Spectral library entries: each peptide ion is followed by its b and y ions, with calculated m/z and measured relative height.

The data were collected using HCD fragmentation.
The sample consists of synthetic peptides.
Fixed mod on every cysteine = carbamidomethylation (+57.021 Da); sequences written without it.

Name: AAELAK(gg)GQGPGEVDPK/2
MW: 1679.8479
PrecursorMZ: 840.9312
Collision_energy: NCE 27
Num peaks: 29
143.081 6 b(2)
147.113 3 y(1)
244.166 100 y(2)
272.124 20 b(3)
359.193 11 y(3)
385.208 14 b(4)
456.245 15 b(5)
458.261 7 y(4)
613.312 9 y(11)(2+)
644.325 2 y(6)
648.831 11 y(12)(2+)
698.383 28 b(6)
705.373 12 y(13)(2+)
741.378 14 y(7)
755.405 5 b(7)
769.894 5 y(14)(2+)
798.399 33 y(8)
805.413 1 y(15)(2+)
883.463 16 b(8)
926.458 6 y(9)
940.485 7 b(9)
983.479 66 y(10)
1094.559 1 b(11)
1223.601 5 b(12)
1225.617 24 y(11)
1296.654 16 y(12)
1322.670 8 b(13)
1409.738 3 y(13)
1437.697 46 b(14)

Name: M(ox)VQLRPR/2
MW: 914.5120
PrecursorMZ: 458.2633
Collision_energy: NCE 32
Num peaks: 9
175.119 80 y(1)
247.111 37 b(2)
272.172 100 y(2)
335.211 33 y(5)(2+)
375.170 32 b(3)
384.746 37 y(6)(2+)
541.357 35 y(4)
644.355 23 b(5)
669.415 58 y(5)

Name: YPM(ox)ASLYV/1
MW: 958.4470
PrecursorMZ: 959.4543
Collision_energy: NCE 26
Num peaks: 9
261.123 9 b(2)
408.159 21 b(3)
479.196 48 b(4)
552.303 3 y(5)
566.228 45 b(5)
679.312 100 b(6)
699.338 4 y(6)
796.391 31 y(7)
842.375 74 b(7)

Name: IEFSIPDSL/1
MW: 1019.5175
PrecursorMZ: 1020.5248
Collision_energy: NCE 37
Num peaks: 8
132.102 2 y(1)
219.134 11 y(2)
243.134 100 b(2)
334.161 4 y(3)
390.202 10 b(3)
431.214 26 y(4)
477.234 5 b(4)
544.298 2 y(5)

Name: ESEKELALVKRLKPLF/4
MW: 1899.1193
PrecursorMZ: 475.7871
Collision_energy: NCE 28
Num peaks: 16
166.086 23 y(1)
371.922 10 y(9)(3+)
376.223 10 y(3)
395.601 13 y(10)(3+)
433.295 8 y(11)(3+)
451.303 10 y(7)(2+)
500.837 40 y(8)(2+)
519.008 10 y(13)(3+)
557.379 90 y(9)(2+)
562.022 6 y(14)(3+)
579.021 10 b(15)(3+)
591.033 19 y(15)(3+)
592.898 100 y(10)(2+)
603.262 4 b(5)
649.440 13 y(11)(2+)
713.961 4 y(12)(2+)

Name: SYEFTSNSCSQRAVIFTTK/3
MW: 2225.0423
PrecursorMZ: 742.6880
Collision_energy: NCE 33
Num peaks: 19
147.113 34 y(1)
248.160 38 y(2)
251.103 100 b(2)
349.208 41 y(3)
380.145 30 b(3)
496.277 45 y(4)
609.361 20 y(5)
655.848 11 y(11)(2+)
699.364 28 y(12)(2+)
708.429 7 y(6)
756.385 23 y(13)(2+)
779.466 5 y(7)
799.901 68 y(14)(2+)
850.425 84 y(15)(2+)
923.959 75 y(16)(2+)
988.481 60 y(17)(2+)
1150.658 6 y(10)
1310.688 7 y(11)
1397.721 8 y(12)

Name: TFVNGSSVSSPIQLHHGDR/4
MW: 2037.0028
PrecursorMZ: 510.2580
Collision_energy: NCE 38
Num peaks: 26
175.119 55 y(1)
242.617 9 y(4)(2+)
249.123 66 b(2)
290.146 3 y(2)
311.146 15 y(5)(2+)
347.167 50 y(3)
348.192 12 b(3)
358.193 18 y(9)(3+)
367.688 7 y(6)(2+)
431.718 21 y(7)(2+)
462.235 7 b(4)
484.226 89 y(4)
488.260 33 y(8)(2+)
519.256 8 b(5)
536.786 100 y(9)(2+)
580.302 26 y(10)(2+)
621.285 96 y(5)
623.818 26 y(11)(2+)
673.352 3 y(12)(2+)
693.320 3 b(7)
734.369 69 y(6)
862.428 73 y(7)
975.512 26 y(8)
1072.565 25 y(9)
1159.597 2 y(10)
1246.629 3 y(11)

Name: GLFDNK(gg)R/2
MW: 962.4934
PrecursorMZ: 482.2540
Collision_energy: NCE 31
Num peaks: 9
171.113 14 b(2)
175.119 9 y(1)
318.181 2 b(3)
397.201 23 y(5)(2+)
417.257 6 y(2)
453.743 4 y(6)(2+)
531.300 33 y(3)
646.327 68 y(4)
793.395 100 y(5)

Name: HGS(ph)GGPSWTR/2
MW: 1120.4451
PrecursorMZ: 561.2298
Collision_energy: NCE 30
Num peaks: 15
175.119 26 y(1)
195.088 100 b(2)
276.167 12 y(2)
362.086 12 b(3)
419.107 2 b(4)
462.246 9 y(3)
476.129 12 b(5)
549.278 3 y(4)
646.331 23 y(5)
660.214 5 b(7)
703.352 18 y(6)
760.374 72 y(7)
846.293 4 b(8)
927.372 26 y(8)
984.393 23 y(9)

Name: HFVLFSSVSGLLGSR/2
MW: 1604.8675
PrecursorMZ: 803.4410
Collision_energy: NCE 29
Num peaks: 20
175.119 11 y(1)
285.135 100 b(2)
319.172 8 y(3)
384.203 46 b(3)
432.257 3 y(4)
497.287 29 b(4)
531.274 3 b(10)(2+)
602.362 11 y(6)
644.355 17 b(5)
689.394 14 y(7)
731.388 7 b(6)
788.462 8 y(8)
818.420 4 b(7)
875.495 15 y(9)
962.527 41 y(10)
1004.520 3 b(9)
1109.595 40 y(11)
1222.679 41 y(12)
1321.747 56 y(13)
1468.816 14 y(14)

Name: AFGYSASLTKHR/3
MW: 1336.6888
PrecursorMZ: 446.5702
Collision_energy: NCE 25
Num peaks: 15
175.119 3 y(1)
219.113 9 b(2)
276.134 2 b(3)
312.178 4 y(2)
406.741 4 y(7)(2+)
440.273 2 y(3)
450.257 13 y(8)(2+)
531.788 12 y(9)(2+)
541.320 4 y(4)
560.299 100 y(10)(2+)
633.833 11 y(11)(2+)
654.405 3 y(5)
741.437 5 y(6)
812.474 3 y(7)
899.506 4 y(8)